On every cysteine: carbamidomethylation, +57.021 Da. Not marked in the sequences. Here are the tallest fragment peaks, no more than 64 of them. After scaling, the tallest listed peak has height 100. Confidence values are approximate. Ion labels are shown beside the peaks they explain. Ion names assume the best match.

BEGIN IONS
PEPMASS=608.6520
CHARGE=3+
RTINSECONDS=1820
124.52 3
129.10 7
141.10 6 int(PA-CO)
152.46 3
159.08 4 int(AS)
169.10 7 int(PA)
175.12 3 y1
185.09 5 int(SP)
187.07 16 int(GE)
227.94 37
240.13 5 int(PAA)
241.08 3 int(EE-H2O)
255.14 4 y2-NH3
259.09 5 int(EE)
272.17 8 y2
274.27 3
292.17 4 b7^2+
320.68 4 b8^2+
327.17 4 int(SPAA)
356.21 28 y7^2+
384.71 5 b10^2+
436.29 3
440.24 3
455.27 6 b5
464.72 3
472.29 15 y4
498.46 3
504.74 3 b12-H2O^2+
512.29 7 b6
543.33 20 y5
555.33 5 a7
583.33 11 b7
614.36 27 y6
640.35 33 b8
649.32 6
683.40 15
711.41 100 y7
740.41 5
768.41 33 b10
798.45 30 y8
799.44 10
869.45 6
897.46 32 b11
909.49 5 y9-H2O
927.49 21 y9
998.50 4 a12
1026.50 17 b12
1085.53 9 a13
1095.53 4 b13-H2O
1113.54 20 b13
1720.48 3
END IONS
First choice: RGLGAGAGAGEESPAASLPR
Estimated confidence: 0.99
Mods: none; Theoretical neutral mass: 1822.9286 Da; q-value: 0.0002; Protein match: Membrane-associated progesterone receptor component 2 (Pgrmc2, A0AAX6PMD5); Protein positions: 78-97; Protein's organism: Heterocephalus glaber; Precursor neutral mass: 1822.934 Da

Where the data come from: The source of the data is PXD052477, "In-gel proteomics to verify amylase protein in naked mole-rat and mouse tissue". The study covers Mus musculus and Heterocephalus glaber. Sample conditions: extract: in-gel tryptic digest. The digest was prepared with trypsin. Acquired on Orbitrap Exploris 480 with HCD.